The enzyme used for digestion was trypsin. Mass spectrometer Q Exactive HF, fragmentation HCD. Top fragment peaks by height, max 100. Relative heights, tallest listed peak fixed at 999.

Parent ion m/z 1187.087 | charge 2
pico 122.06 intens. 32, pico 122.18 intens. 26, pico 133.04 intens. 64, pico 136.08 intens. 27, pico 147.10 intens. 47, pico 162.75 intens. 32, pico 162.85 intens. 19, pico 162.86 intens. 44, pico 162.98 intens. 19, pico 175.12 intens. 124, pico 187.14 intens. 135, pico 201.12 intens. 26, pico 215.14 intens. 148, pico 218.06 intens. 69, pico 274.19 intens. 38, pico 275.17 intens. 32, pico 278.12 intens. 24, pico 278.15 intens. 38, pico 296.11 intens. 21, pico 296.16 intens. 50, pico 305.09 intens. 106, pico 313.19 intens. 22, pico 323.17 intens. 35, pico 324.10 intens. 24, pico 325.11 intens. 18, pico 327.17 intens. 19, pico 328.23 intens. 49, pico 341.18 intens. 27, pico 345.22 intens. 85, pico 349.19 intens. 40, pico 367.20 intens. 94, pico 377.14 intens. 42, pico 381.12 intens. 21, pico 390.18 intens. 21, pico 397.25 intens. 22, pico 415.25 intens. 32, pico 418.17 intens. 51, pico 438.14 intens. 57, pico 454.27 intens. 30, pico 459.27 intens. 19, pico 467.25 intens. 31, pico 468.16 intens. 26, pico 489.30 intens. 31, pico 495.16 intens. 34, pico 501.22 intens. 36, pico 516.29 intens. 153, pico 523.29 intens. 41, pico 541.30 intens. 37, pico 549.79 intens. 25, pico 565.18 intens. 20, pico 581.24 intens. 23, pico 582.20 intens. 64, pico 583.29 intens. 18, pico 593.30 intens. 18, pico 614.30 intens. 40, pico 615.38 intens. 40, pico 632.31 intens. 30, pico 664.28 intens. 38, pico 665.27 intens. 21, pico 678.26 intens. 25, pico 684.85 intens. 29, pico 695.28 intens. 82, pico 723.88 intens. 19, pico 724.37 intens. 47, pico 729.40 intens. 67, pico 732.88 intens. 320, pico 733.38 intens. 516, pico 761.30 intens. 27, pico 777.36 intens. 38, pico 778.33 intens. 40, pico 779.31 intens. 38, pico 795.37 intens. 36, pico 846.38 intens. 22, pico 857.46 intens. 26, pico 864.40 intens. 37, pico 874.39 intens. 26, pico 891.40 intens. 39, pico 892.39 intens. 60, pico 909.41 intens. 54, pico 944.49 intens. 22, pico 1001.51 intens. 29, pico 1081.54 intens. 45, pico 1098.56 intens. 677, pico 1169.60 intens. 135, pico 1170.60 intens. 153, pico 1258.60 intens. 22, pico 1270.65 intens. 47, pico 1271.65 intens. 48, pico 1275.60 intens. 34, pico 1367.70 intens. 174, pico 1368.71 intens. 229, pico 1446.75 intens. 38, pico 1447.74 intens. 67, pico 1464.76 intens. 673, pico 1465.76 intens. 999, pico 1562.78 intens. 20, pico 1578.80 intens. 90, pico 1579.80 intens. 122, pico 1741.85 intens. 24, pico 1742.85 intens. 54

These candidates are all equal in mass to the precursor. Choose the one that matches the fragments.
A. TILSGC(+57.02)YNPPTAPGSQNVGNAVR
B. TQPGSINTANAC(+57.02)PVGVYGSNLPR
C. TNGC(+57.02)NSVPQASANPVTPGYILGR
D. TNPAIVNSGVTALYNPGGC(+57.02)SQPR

A.

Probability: 99%
What each peak is: {"133.04": "immonium C(cam)", "136.08": "immonium Y", "175.12": "y1", "187.14": "a2", "201.12": "internal LS", "215.14": "b2", "218.06": "internal GC(+57.02)", "274.19": "y2", "278.12": "internal YN", "278.15": "internal PPT-H2O", "296.11": "internal C(+57.02)Y-CO", "296.16": "internal PPT", "305.09": "internal SGC(+57.02)", "324.10": "internal C(+57.02)Y", "327.17": "internal TAPG", "328.23": "b3", "345.22": "y3", "367.20": "internal PPTA", "381.12": "internal GC(+57.02)Y", "397.25": "b4-H2O", "415.25": "b4", "418.17": "internal LSGC(+57.02)", "438.14": "internal C(+57.02)YN", "454.27": "b5-H2O", "459.27": "y4", "468.16": "internal SGC(+57.02)Y", "495.16": "internal GC(+57.02)YN", "516.29": "y5", "549.79": "y11^2", "583.29": "internal PGSQNV", "614.30": "b6-H2O", "632.31": "b6", "723.88": "y15-H2O^2", "724.37": "y15-NH3^2", "729.40": "y7", "732.88": "y15^2", "733.38": "y15^2+i", "777.36": "b7-H2O", "795.37": "b7", "857.46": "y8", "891.40": "b8-H2O", "892.39": "b8-NH3", "909.41": "b8", "944.49": "y9", "1001.51": "y10", "1081.54": "y11-NH3", "1098.56": "y11", "1169.60": "y12", "1170.60": "y12+i", "1270.65": "y13", "1271.65": "y13+i", "1275.60": "b12", "1367.70": "y14", "1368.71": "y14+i", "1446.75": "y15-H2O", "1447.74": "y15-NH3", "1464.76": "y15", "1465.76": "y15+i", "1578.80": "y16", "1579.80": "y16+i", "1741.85": "y17"}